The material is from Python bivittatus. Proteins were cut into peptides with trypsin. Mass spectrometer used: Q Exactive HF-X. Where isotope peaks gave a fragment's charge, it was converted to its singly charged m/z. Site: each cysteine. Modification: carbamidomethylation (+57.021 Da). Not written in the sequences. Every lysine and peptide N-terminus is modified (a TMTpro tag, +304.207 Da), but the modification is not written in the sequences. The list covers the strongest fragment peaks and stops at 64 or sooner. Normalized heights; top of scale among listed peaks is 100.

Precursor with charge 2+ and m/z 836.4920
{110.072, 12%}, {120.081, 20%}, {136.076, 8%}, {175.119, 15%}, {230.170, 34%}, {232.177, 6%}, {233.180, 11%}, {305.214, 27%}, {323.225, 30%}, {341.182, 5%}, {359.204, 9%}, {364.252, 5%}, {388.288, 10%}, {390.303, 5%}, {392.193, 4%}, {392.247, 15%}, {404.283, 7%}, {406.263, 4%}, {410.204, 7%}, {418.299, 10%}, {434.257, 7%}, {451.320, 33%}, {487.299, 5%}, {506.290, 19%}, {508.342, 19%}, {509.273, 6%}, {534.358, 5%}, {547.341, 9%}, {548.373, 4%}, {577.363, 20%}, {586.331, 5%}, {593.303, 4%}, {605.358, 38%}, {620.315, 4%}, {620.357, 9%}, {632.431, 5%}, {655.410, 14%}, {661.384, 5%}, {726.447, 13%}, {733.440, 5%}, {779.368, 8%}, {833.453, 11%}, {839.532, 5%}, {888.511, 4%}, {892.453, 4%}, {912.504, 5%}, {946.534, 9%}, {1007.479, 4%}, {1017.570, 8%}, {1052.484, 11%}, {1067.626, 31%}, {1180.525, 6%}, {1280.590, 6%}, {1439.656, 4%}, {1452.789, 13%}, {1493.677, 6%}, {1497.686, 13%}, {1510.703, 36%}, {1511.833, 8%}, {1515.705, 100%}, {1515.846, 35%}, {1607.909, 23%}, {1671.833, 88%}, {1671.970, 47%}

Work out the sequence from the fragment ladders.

Neutral mass 1670.969 Da (precursor m/z 836.4920, 2+).

The y series is read from the C-terminus and starts from water plus a proton (19.018):
y1 451.320: +432.302 = K(+304.21)
y2 508.342: +57.022 = G
y3 655.410: +147.068 = F
y4 726.447: +71.037 = A
y5 839.532: +113.085 = L/I
y7 1067.626: +228.094 = possibly D + L/I, or E + V, or M + P, or N + N
The gap from the last y ion to the whole peptide (MH+) is 604.35, which corresponds to a gap (residues unknown)

Stepping through the b ions from the N-terminus, beginning from a proton (1.007):
b1 392.247: +391.240 = S with the terminal +304.21
b? 506.290: +114.043 = possibly N, or G + G
b? 605.358: +99.068 = V
b? 833.453: +228.095 = possibly D + L/I, or E + V, or M + P, or N + N
b? 946.534: +113.081 = L/I
b? 1017.570: +71.036 = A
(MH+ - H2O) less the final b ion: 636.40 = a gap (residues unknown)

Partial sequence: S[gap 114.043]V[gap 228.095]LAFGK. Any L could be I.

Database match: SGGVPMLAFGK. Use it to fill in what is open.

GG weighs 114.043, for the gap of 114.043.
PM weighs 228.093, for the gap of 228.095.
Peptide mass: 1670.967 Da (calculated).

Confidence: 0.99
What each peak is: F immonium 120.081; cleaved tag 305.214; a1 364.252; b1 392.247; y1 451.320; b3 506.290; y2 508.342; a4 577.363; b4 605.358; y3 655.410; y4 726.447; b6 833.453; y5 839.532; b7 946.534; b8 1017.570; y7 1067.626; precursor 1671.970